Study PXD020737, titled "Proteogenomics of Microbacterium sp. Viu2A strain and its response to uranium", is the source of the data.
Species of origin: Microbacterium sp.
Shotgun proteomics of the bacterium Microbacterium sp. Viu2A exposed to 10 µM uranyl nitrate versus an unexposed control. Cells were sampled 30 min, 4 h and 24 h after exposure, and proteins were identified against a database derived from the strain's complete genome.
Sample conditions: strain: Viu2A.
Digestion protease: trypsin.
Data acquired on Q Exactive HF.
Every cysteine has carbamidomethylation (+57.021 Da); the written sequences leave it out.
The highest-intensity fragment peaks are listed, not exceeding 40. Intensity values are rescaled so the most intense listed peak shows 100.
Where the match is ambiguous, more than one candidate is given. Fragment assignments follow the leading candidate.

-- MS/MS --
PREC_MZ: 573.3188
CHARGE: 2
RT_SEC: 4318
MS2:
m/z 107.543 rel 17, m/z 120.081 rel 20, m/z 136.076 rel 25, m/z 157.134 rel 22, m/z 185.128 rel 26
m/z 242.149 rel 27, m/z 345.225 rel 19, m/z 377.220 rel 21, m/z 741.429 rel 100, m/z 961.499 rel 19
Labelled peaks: 345.225 y3 | 741.429 y7 | 961.499 y9 | 185.128 b2 | 242.149 b3 | 157.134 a2 | 136.076 imm(Y)
Putative peptide: ALGYPLADAVR (highly likely)
Mods: none; Calculated monoisotopic mass: 1144.6241 Da; Error: -0.9 ppm; Intensity explained: 80%; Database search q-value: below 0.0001; From protein: UDP-N-acetylmuramate--L-alanine ligase (murC, A0AAD3X627); Position in protein: 297-307; Measured neutral mass: 1144.623 Da